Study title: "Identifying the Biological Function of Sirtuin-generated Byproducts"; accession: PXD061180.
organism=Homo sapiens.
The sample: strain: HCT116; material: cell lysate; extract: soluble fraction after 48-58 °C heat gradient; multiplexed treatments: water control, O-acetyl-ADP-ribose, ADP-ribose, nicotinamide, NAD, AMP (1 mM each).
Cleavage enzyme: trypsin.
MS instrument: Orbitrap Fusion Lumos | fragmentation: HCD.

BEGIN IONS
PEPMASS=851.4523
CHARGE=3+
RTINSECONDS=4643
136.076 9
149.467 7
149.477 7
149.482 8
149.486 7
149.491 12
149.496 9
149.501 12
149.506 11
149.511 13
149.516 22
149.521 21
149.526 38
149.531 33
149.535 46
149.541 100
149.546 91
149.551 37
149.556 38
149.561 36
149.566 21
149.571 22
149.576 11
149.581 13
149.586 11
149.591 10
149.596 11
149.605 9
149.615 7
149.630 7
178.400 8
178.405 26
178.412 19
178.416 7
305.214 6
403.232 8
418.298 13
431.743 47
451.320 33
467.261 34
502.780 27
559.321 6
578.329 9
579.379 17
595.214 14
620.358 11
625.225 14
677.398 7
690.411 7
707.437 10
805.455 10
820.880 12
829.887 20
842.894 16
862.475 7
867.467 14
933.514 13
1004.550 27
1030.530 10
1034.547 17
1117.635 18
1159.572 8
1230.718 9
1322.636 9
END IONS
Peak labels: 451.320 [y1 +K(+304.21)], 579.379 [y2 +Q], 707.437 [y3 +Q], 867.467 [y4 +C(+57.02)], 1030.530 [y5 +Y], 1159.572 [y6 +E], 1322.636 [y7 +Y], 418.298 [b1 +(+304.21)-L], 578.329 [b2 +C(+57.02)], 677.398 [b3 +V], 805.455 [b4 +Q], 862.475 [b5 +G], 933.514 [b6 +A], 1004.550 [b7 +A], 1117.635 [b8 +L], 1230.718 [b9 +L], 690.411 [y3-17], 136.076 [immonium Y], 305.214 [tag ion]
Peptide matches:
1. (+304.21)-LC(+57.02)VQGAALLYEYC(+57.02)QQK(+304.21) (confidence 99%)
PTMs: a TMTpro tag on the N-terminus, carbamidomethylation on C2, carbamidomethylation on C13 and a TMTpro tag on K16 | Molecular formula: C101[13C]14H184N24[15N]4O32S2 | Taxon: Homo sapiens | Neutral mass: 2551.335 Da | Order not shown by the fragments: none